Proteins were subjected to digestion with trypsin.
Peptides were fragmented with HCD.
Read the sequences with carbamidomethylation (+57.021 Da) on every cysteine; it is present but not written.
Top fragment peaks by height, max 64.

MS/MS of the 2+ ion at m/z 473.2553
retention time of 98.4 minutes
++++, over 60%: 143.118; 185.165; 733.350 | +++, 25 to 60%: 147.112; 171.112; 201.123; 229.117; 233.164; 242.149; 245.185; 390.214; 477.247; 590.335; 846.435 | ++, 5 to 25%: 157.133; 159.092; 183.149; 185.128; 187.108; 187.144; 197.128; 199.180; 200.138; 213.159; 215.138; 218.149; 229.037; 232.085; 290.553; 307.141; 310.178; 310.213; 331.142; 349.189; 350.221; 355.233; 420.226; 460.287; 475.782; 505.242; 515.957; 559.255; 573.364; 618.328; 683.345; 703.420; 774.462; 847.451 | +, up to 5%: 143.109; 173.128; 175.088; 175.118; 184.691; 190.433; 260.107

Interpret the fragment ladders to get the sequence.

The neutral mass calculated from the precursor m/z 473.2553 and charge 2+ is 944.496 Da.

From the C-terminus, the y series, with water plus one proton (19.018) as its origin:
y1 147.112: +128.094 = K
y3 390.214: +243.102 = a gap that may be D + K, or D + Q, or E + N, or G + W (this step gives no order)
y4 505.242: +115.028 = D
y5 618.328: +113.086 = L/I
y6 733.350: +115.022 = D
y7 846.435: +113.085 = L/I
Taking the last y ion from MH+ leaves 99.07 = V

Together the steps give VLDLD<gap 243.102>K, with each open stretch written as its mass. Each L may be isoleucine.

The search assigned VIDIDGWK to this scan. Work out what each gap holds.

GW accounts for the 243.102 gap (calc. 243.101).
Its calculated mass is 944.497 Da, and the precursor gives 944.496.

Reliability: 99%
Fragment ions: 733.350 (y(6)), 185.165 (a(2)), 390.214 (y(3)), 147.112 (y(1)), 846.435 (y(7)), 310.178 (b(3)-H2O), 618.328 (y(5)), 159.092 (immonium W), 213.159 (b(2)), 505.242 (y(4))